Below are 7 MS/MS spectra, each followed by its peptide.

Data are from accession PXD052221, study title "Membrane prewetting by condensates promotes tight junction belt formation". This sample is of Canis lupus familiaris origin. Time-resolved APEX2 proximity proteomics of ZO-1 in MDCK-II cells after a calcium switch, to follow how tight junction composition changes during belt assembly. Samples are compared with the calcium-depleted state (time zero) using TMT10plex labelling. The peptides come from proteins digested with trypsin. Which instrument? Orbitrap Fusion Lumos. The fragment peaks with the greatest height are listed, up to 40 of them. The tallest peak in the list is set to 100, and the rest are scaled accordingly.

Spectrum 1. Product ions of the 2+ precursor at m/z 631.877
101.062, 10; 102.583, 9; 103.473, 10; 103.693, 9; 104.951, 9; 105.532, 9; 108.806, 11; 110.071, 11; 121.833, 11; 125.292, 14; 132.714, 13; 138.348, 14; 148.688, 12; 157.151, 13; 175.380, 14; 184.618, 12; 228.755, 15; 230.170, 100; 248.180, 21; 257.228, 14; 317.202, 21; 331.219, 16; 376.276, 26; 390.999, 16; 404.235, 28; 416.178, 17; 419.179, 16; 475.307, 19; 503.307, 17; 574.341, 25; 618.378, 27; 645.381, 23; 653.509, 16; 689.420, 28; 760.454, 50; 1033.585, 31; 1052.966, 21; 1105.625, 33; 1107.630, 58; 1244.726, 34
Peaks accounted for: 376.276 y1; 618.378 y4; 689.420 y5; 760.454 y6; 317.202 b1; 404.235 b2; 503.307 b3; 574.341 b4; 645.381 b5; 475.307 a3; 230.170 cleaved tag
Peptide: (+229.16)-SSVAAGGQK(+229.16) (0.99)
PTMs: a TMT 6/10/11-plex tag on the N-terminus and a TMT 6/10/11-plex tag on K9 | Molecular formula: C48[13C]8H97N13[15N]2O17 | Share of listed intensity explained: 43%

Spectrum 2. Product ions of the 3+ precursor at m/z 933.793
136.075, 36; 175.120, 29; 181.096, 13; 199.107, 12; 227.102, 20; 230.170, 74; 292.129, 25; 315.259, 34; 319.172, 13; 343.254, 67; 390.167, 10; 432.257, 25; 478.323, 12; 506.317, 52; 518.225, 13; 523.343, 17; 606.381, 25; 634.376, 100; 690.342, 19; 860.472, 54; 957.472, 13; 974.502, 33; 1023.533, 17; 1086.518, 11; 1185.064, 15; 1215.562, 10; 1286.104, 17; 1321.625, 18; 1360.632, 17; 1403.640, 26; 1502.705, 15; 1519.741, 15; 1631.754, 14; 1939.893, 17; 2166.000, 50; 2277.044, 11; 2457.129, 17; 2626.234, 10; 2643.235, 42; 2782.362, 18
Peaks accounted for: 175.120 y1; 319.172 y3; 432.257 y4; 690.342 y6; 974.502 y8; 1519.741 y13; 1939.893 y16; 2166.000 y18; 2457.129 y20; 343.254 b1; 506.317 b2; 634.376 b3; 860.472 b5; 1023.533 b6; 957.472 y8-NH3; 1086.518 y9-NH3; 1215.562 y10-NH3; 1403.640 y12-NH3; 1502.705 y13-NH3; 1631.754 y14-NH3; 2277.044 y19-NH3; 315.259 a1; 478.323 a2; 606.381 a3; 199.107 int(PE-CO); 227.102 int(PE); 292.129 int(YQ); 390.167 int(PEY); 518.225 int(YQPE); 136.075 Y immonium; 230.170 cleaved tag
Peptide: (+229.16)-LYQPEYQEVSTEEQREEISGR (0.99)
PTMs: a TMT 6/10/11-plex tag on the N-terminus | Molecular formula: C117[13C]4H188N31[15N]O44 | Share of listed intensity explained: 84%

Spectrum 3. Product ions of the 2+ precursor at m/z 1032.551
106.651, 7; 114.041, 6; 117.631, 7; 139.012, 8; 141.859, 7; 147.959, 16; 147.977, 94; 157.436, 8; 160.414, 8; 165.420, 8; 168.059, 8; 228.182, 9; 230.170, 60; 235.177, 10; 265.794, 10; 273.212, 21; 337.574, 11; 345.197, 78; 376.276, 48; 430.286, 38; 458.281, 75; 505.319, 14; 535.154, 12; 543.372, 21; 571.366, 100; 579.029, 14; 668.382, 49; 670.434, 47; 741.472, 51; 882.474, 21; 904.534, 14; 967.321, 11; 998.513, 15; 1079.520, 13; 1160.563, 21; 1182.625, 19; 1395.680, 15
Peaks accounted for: 376.276 y1; 505.319 y2; 668.382 y3; 882.474 y5; 1160.563 y7; 345.197 b1; 458.281 b2; 571.366 b3; 670.434 b4; 741.472 b5; 904.534 b6; 1182.625 b8; 430.286 a2; 543.372 a3; 230.170 cleaved tag
Peptide: (+229.16)-DLLVAYYDVDYEK(+229.16) (0.99)
PTMs: a TMT 6/10/11-plex tag on the N-terminus and a TMT 6/10/11-plex tag on K13 | Molecular formula: C91[13C]8H148N16[15N]2O29 | Share of listed intensity explained: 67%

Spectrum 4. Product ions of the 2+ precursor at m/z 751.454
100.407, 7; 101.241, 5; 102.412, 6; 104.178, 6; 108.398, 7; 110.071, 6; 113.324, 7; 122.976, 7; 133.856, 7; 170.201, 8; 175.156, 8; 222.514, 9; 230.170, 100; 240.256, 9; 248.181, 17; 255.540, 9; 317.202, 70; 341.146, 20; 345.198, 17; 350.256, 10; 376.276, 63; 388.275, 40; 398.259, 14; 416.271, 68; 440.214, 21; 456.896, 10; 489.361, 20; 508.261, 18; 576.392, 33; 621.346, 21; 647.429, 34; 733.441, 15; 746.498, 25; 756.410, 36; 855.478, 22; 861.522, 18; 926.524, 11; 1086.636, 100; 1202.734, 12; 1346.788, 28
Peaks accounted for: 376.276 y1; 489.361 y2; 576.392 y3; 647.429 y4; 746.498 y5; 861.522 y6; 1086.636 y8; 317.202 b1; 416.271 b2; 756.410 b5; 855.478 b6; 398.259 b2-H2O; 388.275 a2; 341.146 int(PQD); 440.214 int(VPQD); 230.170 cleaved tag
Peptide: (+229.16)-SVPQDVASLK(+229.16) (0.99)
PTMs: a TMT 6/10/11-plex tag on the N-terminus and a TMT 6/10/11-plex tag on K10 | Molecular formula: C61[13C]8H118N14[15N]2O20 | Share of listed intensity explained: 73%

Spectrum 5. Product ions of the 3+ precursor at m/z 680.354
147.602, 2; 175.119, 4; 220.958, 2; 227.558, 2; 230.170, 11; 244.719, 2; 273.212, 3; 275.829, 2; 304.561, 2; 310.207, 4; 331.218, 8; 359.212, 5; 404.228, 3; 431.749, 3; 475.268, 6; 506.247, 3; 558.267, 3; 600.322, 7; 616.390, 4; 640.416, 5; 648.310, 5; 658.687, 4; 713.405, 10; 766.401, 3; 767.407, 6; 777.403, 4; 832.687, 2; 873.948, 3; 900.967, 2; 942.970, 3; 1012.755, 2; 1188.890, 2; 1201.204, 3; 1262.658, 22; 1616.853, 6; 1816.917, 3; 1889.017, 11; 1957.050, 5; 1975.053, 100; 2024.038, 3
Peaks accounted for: 175.119 y1; 310.207 y3++; 431.749 y5++; 475.268 y6++; 1262.658 y9; 767.407 y12++; 359.212 b1; 506.247 b2; 777.403 b5; 600.322 b4-CH4SO; 713.405 b5-CH4SO; 331.218 a1; 230.170 cleaved tag
Peptide: (+229.16)-EM(+15.99)ASLPSESNESK(+229.16)R (0.99)
PTMs: a TMT 6/10/11-plex tag on the N-terminus, oxidation on M2 and a TMT 6/10/11-plex tag on K13 | Molecular formula: C78[13C]8H145N21[15N]2O31S | Share of listed intensity explained: 33%

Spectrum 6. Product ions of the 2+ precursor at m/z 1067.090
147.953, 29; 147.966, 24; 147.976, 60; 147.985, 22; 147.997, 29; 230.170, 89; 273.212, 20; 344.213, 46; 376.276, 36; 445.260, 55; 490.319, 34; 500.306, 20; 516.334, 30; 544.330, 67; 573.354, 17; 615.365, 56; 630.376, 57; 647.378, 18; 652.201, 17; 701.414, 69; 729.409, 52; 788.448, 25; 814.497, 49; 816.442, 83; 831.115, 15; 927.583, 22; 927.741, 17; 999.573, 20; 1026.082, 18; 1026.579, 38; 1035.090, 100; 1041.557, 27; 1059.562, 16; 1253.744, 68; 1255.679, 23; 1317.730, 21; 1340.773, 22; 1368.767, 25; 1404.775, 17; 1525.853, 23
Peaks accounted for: 376.276 y1; 490.319 y2; 1317.730 y10; 1404.775 y11; 344.213 b1; 445.260 b2; 544.330 b3; 615.365 b4; 729.409 b5; 816.442 b6; 1041.557 b8; 1255.679 b10; 1368.767 b11; 573.354 y3-CH4SO; 630.376 y4-CH4SO; 814.497 y6-CH4SO; 927.583 y7-CH4SO; 1253.744 y10-CH4SO; 1525.853 y13-CH4SO; 516.334 a3; 701.414 a5; 788.448 a6; 1340.773 a11; 1035.090 p-CH4SO++; 230.170 cleaved tag
Peptide: (+229.16)-NTVANSPQTLLAGM(+15.99)NK(+229.16) (0.99)
PTMs: a TMT 6/10/11-plex tag on the N-terminus, oxidation on M14 and a TMT 6/10/11-plex tag on K16 | Molecular formula: C85[13C]8H159N23[15N]2O29S | Share of listed intensity explained: 76%

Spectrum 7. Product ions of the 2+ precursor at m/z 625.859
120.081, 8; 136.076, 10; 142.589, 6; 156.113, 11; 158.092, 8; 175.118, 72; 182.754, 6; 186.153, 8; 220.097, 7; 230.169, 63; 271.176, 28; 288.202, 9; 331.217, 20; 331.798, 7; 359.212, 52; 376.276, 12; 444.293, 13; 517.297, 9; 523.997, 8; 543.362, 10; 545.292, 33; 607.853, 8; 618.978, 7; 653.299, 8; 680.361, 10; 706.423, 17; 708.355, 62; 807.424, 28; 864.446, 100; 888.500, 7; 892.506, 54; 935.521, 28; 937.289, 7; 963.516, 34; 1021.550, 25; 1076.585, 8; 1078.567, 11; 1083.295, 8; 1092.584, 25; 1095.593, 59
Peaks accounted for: 175.118 y1; 288.202 y2; 444.293 y4; 543.362 y5; 706.423 y6; 892.506 y7; 359.212 b1; 545.292 b2; 708.355 b3; 807.424 b4; 864.446 b5; 963.516 b6; 158.092 y1-NH3; 271.176 y2-NH3; 331.217 a1; 517.297 a2; 680.361 a3; 935.521 a6; 136.076 Y immonium; 230.169 cleaved tag
Peptide: (+229.16)-EWYVGVLR (0.99)
PTMs: a TMT 6/10/11-plex tag on the N-terminus | Molecular formula: C57[13C]4H92N13[15N]O14 | Share of listed intensity explained: 73%